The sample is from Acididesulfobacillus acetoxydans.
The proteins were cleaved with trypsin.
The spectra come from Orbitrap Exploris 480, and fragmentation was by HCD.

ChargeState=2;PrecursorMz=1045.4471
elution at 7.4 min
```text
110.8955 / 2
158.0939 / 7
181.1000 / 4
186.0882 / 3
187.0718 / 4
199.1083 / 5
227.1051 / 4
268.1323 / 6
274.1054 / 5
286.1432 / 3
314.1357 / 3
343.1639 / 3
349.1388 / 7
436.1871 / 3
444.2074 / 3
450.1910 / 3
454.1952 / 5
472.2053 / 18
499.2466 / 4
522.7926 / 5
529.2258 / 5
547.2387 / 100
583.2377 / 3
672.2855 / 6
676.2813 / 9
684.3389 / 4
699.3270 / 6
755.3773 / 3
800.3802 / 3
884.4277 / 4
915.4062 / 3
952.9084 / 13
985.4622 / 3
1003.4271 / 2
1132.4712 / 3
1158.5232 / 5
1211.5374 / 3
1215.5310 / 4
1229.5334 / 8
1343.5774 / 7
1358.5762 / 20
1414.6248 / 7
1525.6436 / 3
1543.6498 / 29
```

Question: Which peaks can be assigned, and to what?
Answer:
547.2387 y_6
1543.6498 b_16
472.2053 PTSGE internal
952.9084 y_20(2+)
676.2813 y_7
349.1388 y_4
1343.5774 b_14
1414.6248 b_15
158.0939 a_2
268.1323 PTS-18 internal
672.2855 b_14(2+)
274.1054 ESG internal
529.2258 y_6-18
199.1083 PT internal
1215.5310 b_12
227.1051 PE internal
684.3389 b_7
187.0718 y_2-18
884.4277 b_9
181.1000 PT-18 internal
450.1910 y_5
186.0882 b_2
985.4622 b_10
314.1357 PES internal
286.1432 PTS internal
1525.6436 b_16-18
755.3773 b_8
343.1639 PTSG internal

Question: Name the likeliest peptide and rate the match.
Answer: {"NAPESGKAETDDGAAEPTSGEG": "very strong, 99%"}

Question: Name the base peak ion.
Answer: m/z 547.2387 corresponds to y_6, i.e. the last 6 residues (PTSGEG), charge 1+.

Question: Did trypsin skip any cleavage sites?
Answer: 1 (after K7).

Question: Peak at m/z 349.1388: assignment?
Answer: Peak m/z 349.1388 -> y_4: the last 4 residues (SGEG), charge 1+.